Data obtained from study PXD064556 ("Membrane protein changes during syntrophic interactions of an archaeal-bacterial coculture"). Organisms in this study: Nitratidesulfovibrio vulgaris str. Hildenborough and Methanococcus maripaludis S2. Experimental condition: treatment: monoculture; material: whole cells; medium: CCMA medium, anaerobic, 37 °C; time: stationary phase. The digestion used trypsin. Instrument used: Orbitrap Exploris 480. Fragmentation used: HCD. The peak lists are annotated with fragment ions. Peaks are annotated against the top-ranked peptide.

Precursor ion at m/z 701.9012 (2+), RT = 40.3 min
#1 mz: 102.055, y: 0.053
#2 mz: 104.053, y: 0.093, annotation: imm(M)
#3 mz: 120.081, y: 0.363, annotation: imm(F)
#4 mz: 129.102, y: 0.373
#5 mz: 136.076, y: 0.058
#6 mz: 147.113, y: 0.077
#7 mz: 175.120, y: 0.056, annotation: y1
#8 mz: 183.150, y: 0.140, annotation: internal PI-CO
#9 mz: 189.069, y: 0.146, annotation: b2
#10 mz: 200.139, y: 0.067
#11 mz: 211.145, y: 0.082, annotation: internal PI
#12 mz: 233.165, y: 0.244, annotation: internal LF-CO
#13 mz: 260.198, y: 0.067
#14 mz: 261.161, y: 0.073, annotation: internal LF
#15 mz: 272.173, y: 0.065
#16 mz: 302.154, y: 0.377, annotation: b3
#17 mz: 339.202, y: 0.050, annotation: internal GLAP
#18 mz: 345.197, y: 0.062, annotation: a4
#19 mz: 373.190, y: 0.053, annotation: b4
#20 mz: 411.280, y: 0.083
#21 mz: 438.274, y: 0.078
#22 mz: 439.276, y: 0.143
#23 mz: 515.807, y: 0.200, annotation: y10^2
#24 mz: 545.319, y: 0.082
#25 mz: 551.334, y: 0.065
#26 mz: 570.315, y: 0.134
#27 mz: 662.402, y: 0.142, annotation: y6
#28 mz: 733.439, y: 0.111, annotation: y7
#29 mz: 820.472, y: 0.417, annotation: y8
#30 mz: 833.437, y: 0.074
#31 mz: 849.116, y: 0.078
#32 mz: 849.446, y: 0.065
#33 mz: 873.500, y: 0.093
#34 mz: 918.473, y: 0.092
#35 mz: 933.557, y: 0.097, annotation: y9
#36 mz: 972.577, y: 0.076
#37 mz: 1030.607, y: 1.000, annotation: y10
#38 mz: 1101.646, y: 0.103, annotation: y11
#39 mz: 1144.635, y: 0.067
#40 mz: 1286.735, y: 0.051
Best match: MGLAPISAGGILFR
Reliability: 0.99
Modified residues: none
Molecular formula: C64H107N17O16S
Calculated mass: 1401.7802 Da
Matched intensity: 66%
Bond coverage: 8 of 13
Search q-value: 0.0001
Source protein: Probable L-tyrosine/L-aspartate decarboxylase (mfnA, Q6M0Y7)
Organism: Methanococcus maripaludis
Observed mass: 1401.788 Da